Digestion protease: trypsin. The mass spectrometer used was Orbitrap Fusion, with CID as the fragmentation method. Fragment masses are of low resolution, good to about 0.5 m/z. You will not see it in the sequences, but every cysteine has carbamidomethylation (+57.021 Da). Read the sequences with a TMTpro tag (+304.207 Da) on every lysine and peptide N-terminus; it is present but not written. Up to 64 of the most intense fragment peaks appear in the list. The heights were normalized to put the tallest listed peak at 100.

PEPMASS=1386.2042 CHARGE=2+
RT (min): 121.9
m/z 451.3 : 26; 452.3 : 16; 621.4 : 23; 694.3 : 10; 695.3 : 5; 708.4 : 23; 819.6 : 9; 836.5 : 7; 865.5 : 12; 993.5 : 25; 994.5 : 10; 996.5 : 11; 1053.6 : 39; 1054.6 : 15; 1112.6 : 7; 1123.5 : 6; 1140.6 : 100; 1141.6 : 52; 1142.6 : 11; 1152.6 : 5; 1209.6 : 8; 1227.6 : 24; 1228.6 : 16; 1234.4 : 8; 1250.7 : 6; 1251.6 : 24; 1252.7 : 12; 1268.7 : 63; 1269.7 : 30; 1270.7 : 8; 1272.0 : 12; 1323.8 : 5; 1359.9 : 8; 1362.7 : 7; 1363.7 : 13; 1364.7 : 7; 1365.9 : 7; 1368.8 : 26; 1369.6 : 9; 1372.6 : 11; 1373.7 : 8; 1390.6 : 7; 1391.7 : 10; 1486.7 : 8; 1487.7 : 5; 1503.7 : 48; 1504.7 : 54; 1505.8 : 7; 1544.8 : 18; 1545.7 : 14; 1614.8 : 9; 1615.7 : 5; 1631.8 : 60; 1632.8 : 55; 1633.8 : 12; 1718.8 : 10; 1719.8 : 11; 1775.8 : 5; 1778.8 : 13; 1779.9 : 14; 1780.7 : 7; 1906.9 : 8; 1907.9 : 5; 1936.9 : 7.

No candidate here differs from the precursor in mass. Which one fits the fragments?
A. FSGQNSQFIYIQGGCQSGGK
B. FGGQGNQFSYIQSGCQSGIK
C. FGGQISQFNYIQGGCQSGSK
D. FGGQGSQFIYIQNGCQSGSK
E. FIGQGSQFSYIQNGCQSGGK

FGGQGNQFSYIQSGCQSGIK, candidate B. Ion types: b and y; matched: 5 for A, 21 for B, 3 for C, 6 for D and 2 for E.

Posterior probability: 99%
Fragment ions:
y(1): 451.3
b(1): 452.3
y(3): 621.4
b(4): 694.3
b(4) isotope: 695.3
y(4): 708.4
y(5)-NH3: 819.6
y(5): 836.5
b(6): 865.5
b(7): 993.5
b(7) isotope: 994.5
y(6): 996.5
y(7): 1053.6
y(7) isotope: 1054.6
a(8): 1112.6
y(8) or b(8): 1140.6
b(9)-H2O: 1209.6
b(9): 1227.6
b(9) isotope: 1228.6
y(9)-H2O: 1250.7
y(9)-NH3: 1251.6
y(9)-NH3 isotope: 1252.7
y(9): 1268.7
y(9) isotope: 1269.7
a(10): 1362.7
y(10)-H2O: 1363.7
b(10)-H2O: 1372.6
b(10): 1390.6
b(11)-NH3: 1486.7
b(11)-NH3 isotope: 1487.7
b(11): 1503.7
b(11) isotope: 1504.7
y(11): 1544.8
y(11) isotope: 1545.7
b(12)-NH3 or y(12)-NH3: 1614.8
y(12): 1631.8
y(12) isotope: 1632.8
b(13): 1718.8
b(13) isotope: 1719.8
b(14): 1775.8
y(13): 1778.8
y(13) isotope: 1779.9
y(14): 1906.9